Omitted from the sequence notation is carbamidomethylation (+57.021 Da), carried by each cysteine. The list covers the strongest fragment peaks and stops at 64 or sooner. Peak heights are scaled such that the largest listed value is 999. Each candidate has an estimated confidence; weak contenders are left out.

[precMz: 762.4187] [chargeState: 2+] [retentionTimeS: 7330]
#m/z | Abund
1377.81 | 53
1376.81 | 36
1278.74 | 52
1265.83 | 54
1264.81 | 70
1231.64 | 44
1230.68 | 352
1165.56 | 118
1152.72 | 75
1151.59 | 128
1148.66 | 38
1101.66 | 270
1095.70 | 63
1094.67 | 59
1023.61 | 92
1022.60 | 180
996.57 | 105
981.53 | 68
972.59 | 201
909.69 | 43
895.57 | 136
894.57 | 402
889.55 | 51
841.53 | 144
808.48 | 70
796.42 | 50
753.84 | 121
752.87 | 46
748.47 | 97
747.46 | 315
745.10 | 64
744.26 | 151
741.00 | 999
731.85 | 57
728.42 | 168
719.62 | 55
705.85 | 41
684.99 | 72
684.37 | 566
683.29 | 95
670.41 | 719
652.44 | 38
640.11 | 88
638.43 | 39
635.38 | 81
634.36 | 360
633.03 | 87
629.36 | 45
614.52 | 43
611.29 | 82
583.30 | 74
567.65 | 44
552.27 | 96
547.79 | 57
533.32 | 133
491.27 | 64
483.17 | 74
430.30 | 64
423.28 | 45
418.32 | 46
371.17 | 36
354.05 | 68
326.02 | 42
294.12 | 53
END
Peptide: [+43.0058]-IHEEMINALAIVK
Match probability: 0.75
Observed mass: 1522.823 Da
Peak annotations: 294.12 -> b2, 423.28 -> b3, 430.30 -> y4, 552.27 -> b4, 614.52 -> y6, 640.11 -> b11 2+, 683.29 -> b5, 684.37 -> y12 2+, 728.42 -> y7, 796.42 -> b6, 841.53 -> y8, 972.59 -> y9, 981.53 -> b8, 1094.67 -> b9, 1101.66 -> y10, 1148.66 -> b10-NH3, 1165.56 -> b10, 1230.68 -> y11, 1231.64 -> y11 isotope, 1278.74 -> b11, 1377.81 -> b12

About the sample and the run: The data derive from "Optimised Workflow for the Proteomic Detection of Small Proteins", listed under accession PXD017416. The sample comes from Bacillus subtilis subsp. subtilis str. 168. Recorded for this sample: strain: 168 trp+; material: cells; extract: Lys-C digest; method: LTQ Orbitrap Elite, CID. The fragmentation method was CID. The fragment scans are low resolution (about ±0.5 m/z).